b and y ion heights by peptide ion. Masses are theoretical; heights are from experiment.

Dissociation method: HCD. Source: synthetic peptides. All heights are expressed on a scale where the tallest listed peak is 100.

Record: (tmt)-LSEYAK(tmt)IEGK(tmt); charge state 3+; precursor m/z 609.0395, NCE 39
343.254 88 [b1]
376.276 25 [y1]
430.286 25 [b2]
433.297 100 [y2]
516.845 25 [y5++]
552.363 38 [y6++]
559.329 62 [b3]
562.340 88 [y3]
575.847 75 [b6++]
632.389 25 [b7++]
633.895 62 [y7++]
675.424 62 [y4]
696.911 50 [b8++]
698.416 12 [y8++]
722.392 25 [b4]
741.932 100 [y9++]
793.429 25 [b5]

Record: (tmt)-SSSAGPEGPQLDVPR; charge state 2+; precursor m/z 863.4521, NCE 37
175.119 24 [y1]
272.172 38 [y2]
317.202 20 [b1]
371.240 100 [y3]
404.234 15 [b2]
486.267 7 [y4]
491.266 27 [b3]
554.293 1 [y10++]
562.303 28 [b4]
599.351 5 [y5]
618.323 1 [y12++]
619.325 37 [b5]
716.378 3 [b6]
727.410 1 [y6]
824.462 9 [y7]
845.420 41 [b7]
881.484 41 [y8]
902.442 34 [b8]
1010.527 2 [y9]
1107.579 15 [y10]
1127.553 9 [b10]
1164.601 22 [y11]
1235.638 10 [y12]
1240.637 3 [b11]
1322.670 10 [y13]
1355.664 33 [b12]
1409.702 11 [y14]
1454.732 5 [b13]

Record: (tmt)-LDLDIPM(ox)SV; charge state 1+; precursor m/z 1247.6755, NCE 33
343.254 4 [b1]
449.206 7 [y4]
458.281 14 [b2]
571.365 5 [b3]
686.392 100 [b4]
799.476 42 [b5]
896.529 3 [b6]
1130.596 1 [b8]

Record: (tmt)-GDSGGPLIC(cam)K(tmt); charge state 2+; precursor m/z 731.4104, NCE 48
287.192 20 [b1]
376.276 32 [y1]
402.219 88 [b2]
489.251 25 [b3]
536.306 49 [y2]
546.272 43 [b4]
603.294 100 [b5]
649.390 15 [y3]
700.346 35 [b6]
762.474 4 [y4]
813.430 36 [b7]
859.527 5 [y5]
916.549 3 [y6]
926.514 6 [b8]
973.570 2 [y7]
1060.602 3 [y8]